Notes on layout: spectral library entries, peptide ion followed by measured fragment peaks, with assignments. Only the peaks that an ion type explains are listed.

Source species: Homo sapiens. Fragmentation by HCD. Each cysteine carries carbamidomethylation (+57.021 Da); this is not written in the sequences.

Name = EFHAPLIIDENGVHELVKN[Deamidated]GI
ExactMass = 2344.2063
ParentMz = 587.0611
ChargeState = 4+
        mz    int [%] annotation
================================
  183.1496         23 internal PL-CO
  189.1239          8         y2
  199.1809         31 internal LI-CO
  201.1237         39 internal ID-CO
  209.1045         17 internal HA
  211.1441         14 internal PL
  217.0815         12 internal DE-CO
  227.1760         13 internal LI
  229.1198         20 internal ID
  245.0768         13 internal DE
  286.1397          9     y3-H2O
  304.1510          8         y3
  356.1718          8 internal FHA
  380.1949          9 internal HEL
  396.1673         33     b3-H2O
  414.1782         61         b3
  416.1390         15 internal DENG
  419.2395         10 internal HAPL
  432.2465         48         y4
  467.2043         41     b4-H2O
  479.2604         10 internal VHEL
  485.2145         84         b4
  531.3164         12         y5
  582.2641         14         b5
  644.3973          9         y6
  677.3416         23     b6-H2O
  695.3524        100         b6
  712.8559         15      y13²⁺
  769.3938         10      y14²⁺
  773.4445         11         y7
  780.4423         13         a7
  808.4368         47         b7
  910.4999         31         y8
$$$$
Assignment confidence: almost certain, 99%

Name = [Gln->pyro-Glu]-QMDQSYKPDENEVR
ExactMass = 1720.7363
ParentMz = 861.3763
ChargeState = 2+
        mz    int [%] annotation
================================
  244.0921          6 internal DQ
  274.1865          8         y2
  486.1656          8         b4
  517.2750          7         y4
  555.1863         16     b5-H2O
  573.1972         21         b5
  646.3104         16         y5
  682.8354          6      y11²⁺
  852.8676          6    p-NH3²⁺
  858.3932        100         y7
  986.4821         18         y8
 1149.5388          7         y9
 1236.5948         40        y10
$$$$
Assignment confidence: almost certain, 99%